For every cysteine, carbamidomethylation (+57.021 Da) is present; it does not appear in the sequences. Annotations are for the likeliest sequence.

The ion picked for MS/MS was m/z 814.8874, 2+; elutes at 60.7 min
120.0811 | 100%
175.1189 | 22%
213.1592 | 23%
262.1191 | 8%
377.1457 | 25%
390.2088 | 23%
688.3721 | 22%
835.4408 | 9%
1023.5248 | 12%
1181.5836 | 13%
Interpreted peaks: 175.12 = y1+; 390.21 = y3+; 688.37 = y6+; 835.44 = y7+; 1023.52 = y9+; 1181.58 = y11+; 262.12 = b2+; 377.15 = b3+; 120.08 = immonium F
Sequences that fit:
  FNDAGTSTFGQISQR: very strong
Mods: none
Chemical formula: C69H105N21O25
Calculated monoisotopic mass: 1627.7590 Da
Bond coverage: 8 of 14
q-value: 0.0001

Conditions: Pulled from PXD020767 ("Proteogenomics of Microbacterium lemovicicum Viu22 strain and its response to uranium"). The biological material was derived from Microbacterium sp. LEw-1055. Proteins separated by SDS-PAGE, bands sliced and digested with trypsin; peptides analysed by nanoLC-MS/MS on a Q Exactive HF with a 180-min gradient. Digestion enzyme: trypsin. The mass spectrometer was Q Exactive HF.